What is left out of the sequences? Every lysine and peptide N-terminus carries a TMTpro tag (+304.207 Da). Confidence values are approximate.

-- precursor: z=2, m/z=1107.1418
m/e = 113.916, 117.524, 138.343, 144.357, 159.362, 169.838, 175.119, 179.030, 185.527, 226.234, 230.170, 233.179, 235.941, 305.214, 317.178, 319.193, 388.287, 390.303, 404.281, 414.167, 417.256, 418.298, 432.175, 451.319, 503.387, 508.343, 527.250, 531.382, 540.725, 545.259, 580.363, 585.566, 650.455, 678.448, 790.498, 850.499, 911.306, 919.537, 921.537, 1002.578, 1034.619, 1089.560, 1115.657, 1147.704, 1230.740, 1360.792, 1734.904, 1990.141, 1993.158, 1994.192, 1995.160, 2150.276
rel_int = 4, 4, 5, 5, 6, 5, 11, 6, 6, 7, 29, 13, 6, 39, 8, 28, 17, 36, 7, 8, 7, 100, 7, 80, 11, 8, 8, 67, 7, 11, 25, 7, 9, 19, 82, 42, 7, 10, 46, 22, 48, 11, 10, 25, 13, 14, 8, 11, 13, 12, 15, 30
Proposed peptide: LIFGDALLM(ox)EPLEK
Estimated probability: 0.99
Other candidates: none
Molecular formula: C90[13C]14H171N17[15N]4O28S
Calculated mass: 2212.2674 Da
Precursor mass error: +0.7 ppm
Bonds covered: 11 of 13
Fragment ions:
| m/z | ion |
|---|---|
| 451.319 | y1 +K |
| 580.363 | y2 +E |
| 790.498 | y4 +PL |
| 919.537 | y5 +E |
| 418.298 | b1 +L |
| 531.382 | b2 +I |
| 678.448 | b3 +F |
| 850.499 | b5 +GD |
| 921.537 | b6 +A |
| 1034.619 | b7 +L |
| 1147.704 | b8 +L |
| 1002.578 | y6-CH4SO |
| 1115.657 | y7-CH4SO |
| 1230.740 | b9-CH4SO |
| 390.303 | a1 |
| 503.387 | a2 |
| 650.455 | a3 |
| 305.214 | tag ion |

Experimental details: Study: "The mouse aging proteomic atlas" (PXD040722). This sample is of Mus musculus origin. Sample details: strain: C57BL/6J; genotype: wild type; mixed in run: ages 6, 15, 24 and 30 months. The digesting enzyme was trypsin. Tandem mass spectra were obtained on Orbitrap Fusion Lumos.